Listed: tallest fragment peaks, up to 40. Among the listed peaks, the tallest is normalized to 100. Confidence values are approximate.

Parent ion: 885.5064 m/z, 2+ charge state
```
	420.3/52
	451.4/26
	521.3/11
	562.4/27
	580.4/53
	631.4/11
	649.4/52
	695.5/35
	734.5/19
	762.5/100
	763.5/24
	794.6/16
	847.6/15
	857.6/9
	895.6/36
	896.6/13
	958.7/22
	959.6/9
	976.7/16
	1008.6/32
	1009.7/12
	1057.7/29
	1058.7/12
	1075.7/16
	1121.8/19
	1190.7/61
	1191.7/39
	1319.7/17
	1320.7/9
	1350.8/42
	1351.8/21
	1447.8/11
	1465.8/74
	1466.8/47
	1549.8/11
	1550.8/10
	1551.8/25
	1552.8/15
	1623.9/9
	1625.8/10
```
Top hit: (+304.21)-DTQLITVDEK(+304.21)
How sure: very high, 99%
Alternative assignments: n/a
Modifications: an iTRAQ 8-plex tag on the N-terminus and an iTRAQ 8-plex tag on K10
Chemical formula: C63[13C]14H132N18[15N]2O26
Theoretical neutral mass: 1769.0032 Da
Error: -2.8 ppm
Bonds covered: 9 of 9
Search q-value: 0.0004
Peak annotations:
```
	420.3/52 (b1)
	451.4/26 (y1)
	521.3/11 (b2)
	562.4/27 (y2-H2O)
	580.4/53 (y2)
	631.4/11 (b3-H2O)
	649.4/52 (b3)
	695.5/35 (y3)
	734.5/19 (a4)
	762.5/100 (b4)
	763.5/24 (b4 isotope)
	794.6/16 (y4)
	847.6/15 (a5)
	857.6/9 (b5-H2O)
	895.6/36 (y5)
	896.6/13 (y5 isotope)
	958.7/22 (b6-H2O)
	959.6/9 (?)
	976.7/16 (b6)
	1008.6/32 (y6)
	1009.7/12 (y6 isotope)
	1057.7/29 (b7-H2O)
	1058.7/12 (?)
	1075.7/16 (b7)
	1121.8/19 (y7)
	1190.7/61 (b8)
	1191.7/39 (b8 isotope)
	1319.7/17 (b9)
	1320.7/9 (b9 isotope)
	1350.8/42 (y9)
	1351.8/21 (y9 isotope)
	1447.8/11 (?)
	1465.8/74 (?)
	1466.8/47 (?)
	1549.8/11 (?)
	1550.8/10 (?)
	1551.8/25 (?)
	1552.8/15 (?)
	1623.9/9 (?)
	1625.8/10 (?)
```

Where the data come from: This sample is of Rattus rattus origin. The sample: material: INS-1E insulinoma cells; strain: INS-1E. Proteolytic enzyme: trypsin. These are CID spectra acquired on LTQ Orbitrap Velos. Fragments were measured at unit resolution, so match them within 0.5 m/z.